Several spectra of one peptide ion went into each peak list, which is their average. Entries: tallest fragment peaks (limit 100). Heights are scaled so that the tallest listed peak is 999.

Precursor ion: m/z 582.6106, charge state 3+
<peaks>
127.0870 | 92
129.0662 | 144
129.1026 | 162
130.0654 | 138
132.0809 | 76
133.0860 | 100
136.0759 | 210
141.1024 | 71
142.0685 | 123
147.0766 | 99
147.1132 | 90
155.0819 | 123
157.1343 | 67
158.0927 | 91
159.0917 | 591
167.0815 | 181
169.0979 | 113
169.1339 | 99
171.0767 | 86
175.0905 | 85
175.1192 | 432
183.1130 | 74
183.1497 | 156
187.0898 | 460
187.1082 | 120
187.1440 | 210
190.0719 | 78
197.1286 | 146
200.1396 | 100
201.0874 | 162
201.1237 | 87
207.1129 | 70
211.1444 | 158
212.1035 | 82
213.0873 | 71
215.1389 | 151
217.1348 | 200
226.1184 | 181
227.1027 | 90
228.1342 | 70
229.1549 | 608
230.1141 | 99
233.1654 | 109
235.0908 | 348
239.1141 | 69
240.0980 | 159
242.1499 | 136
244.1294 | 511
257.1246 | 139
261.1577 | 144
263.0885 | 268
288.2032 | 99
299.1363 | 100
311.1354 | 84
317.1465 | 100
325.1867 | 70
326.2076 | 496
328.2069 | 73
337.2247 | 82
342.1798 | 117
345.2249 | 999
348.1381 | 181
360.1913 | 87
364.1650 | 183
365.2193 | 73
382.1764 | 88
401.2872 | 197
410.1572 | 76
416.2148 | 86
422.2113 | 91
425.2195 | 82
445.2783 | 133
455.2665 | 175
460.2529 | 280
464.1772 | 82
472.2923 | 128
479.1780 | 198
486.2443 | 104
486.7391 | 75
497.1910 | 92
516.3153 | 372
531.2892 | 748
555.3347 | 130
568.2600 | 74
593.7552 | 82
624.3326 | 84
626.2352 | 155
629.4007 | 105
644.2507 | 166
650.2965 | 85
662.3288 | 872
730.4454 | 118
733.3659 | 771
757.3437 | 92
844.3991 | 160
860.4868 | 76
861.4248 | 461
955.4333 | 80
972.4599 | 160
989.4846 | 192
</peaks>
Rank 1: MMFSFIQQAMADGLR
How sure: near certain, 99%
Mods: none; Cleavages seen: 12 of 14; Order not fixed by the main ion series: F5-I6
Ion assignments:
y1-NH3: 158.0927
y1: 175.1192
a2: 235.0908
b2: 263.0885
y2: 288.2032
y3: 345.2249
FSF-H2O internal: 364.1650
FSF internal: 382.1764
b3: 410.1572
y8-H2O++: 422.2113
y4: 460.2529
b4-H2O: 479.1780
y9-H2O++: 486.2443
y9-H2O++ iso1: 486.7391
b4: 497.1910
y5: 531.2892
y6: 662.3288
y7: 733.3659
b6: 757.3437
y8-NH3: 844.3991
y8: 861.4248
y9-NH3: 972.4599
y9: 989.4846

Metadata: Derived from Escherichia coli. These are HCD spectra.